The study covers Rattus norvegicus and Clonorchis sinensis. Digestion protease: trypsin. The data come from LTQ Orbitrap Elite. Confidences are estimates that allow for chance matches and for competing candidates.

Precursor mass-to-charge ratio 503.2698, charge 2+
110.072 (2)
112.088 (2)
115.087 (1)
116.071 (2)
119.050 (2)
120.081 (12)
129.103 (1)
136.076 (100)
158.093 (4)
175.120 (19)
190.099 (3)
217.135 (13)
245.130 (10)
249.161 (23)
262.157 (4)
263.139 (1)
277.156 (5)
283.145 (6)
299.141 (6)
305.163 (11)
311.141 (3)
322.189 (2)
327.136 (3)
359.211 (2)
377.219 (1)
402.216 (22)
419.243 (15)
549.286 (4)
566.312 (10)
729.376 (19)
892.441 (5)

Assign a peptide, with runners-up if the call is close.
LYYFPFR
Certainty: 99%

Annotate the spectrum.
- y1, 175.120
- y2, 322.189
- y3, 419.243
- y4, 566.312
- y5, 729.376
- y6, 892.441
- b2, 277.156
- y1-17, 158.093
- y2-17, 305.163
- y3-17, 402.216
- y4-17, 549.286
- a2, 249.161
- internal FP-28, 217.135
- internal FP, 245.130
- internal YF-28, 283.145
- internal YY-28, 299.141
- internal YF, 311.141
- internal YY, 327.136
- imm. R-17, 112.088
- imm. F, 120.081
- imm. Y, 136.076

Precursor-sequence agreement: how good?
Compared with the calculated m/z (503.2633), the error amounts to +13.0 ppm.